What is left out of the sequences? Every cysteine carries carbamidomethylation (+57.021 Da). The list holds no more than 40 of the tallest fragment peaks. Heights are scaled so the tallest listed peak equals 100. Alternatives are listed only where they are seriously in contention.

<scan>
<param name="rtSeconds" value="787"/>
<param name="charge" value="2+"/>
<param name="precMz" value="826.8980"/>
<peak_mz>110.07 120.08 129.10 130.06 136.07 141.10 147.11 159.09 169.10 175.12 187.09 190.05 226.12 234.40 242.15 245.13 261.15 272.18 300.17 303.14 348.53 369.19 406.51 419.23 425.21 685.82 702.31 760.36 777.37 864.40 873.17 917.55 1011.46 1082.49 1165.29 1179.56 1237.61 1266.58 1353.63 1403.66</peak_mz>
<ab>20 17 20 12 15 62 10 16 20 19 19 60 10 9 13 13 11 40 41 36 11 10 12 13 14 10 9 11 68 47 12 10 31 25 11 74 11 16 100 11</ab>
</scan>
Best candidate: LWSSPAFSPTCPFR
Certainty: almost certain, 99%
Precursor error: -0.2 ppm
Intensity explained: 64%
Cleavages seen: 9 of 13
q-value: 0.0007
Neutral mass: 1651.781 Da
Peak assignments:
120.08: F immonium
141.10: internal-PA-CO
159.09: W immonium
169.10: internal-PA
175.12: y1
245.13: internal-PF
272.18: a2
300.17: b2
369.19: b3-H2O
419.23: y3
760.36: y6-NH3
777.37: y6
864.40: y7
1011.46: y8
1082.49: y9
1179.56: y10
1266.58: y11
1353.63: y12

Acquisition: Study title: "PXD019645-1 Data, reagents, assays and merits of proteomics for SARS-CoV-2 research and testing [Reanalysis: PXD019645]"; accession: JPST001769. Digestion of the proteins employed trypsin. Which instrument? Orbitrap Fusion Lumos.